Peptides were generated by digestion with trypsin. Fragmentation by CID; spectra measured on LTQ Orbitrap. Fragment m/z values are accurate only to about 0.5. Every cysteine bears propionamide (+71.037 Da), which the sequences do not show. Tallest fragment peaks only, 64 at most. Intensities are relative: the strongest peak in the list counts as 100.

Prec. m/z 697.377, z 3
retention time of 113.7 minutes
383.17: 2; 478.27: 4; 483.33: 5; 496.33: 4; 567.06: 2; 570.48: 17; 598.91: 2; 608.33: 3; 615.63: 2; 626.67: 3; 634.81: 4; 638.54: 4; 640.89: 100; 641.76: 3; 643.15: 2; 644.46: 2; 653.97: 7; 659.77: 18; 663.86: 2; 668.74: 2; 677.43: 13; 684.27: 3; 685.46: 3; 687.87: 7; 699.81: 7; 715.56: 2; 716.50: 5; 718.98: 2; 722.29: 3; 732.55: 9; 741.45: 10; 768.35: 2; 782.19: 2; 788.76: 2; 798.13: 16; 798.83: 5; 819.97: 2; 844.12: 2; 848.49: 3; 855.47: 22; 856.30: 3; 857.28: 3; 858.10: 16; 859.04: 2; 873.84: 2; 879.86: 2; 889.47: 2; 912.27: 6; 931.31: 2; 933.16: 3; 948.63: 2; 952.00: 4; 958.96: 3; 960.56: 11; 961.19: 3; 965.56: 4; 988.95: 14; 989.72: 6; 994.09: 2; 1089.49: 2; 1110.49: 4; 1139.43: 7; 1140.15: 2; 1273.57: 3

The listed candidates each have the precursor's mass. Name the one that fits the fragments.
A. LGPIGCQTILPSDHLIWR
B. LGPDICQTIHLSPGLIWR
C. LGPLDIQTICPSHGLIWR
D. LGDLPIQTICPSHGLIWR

C, namely LGPLDIQTICPSHGLIWR.

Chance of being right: 0.99
Labelled peaks: y16^3 at 640.89; y14^2 at 855.47; y17^3 at 659.77; y9^2 at 570.48; y13^2 at 798.13; y17^2 at 988.95; y11^2 at 677.43; y16^2 at 960.56; y12^2 at 741.45; y12-H2O^2 at 732.55; y15^2 at 912.27; b5-H2O at 478.27; y8 at 965.56; b5 at 496.33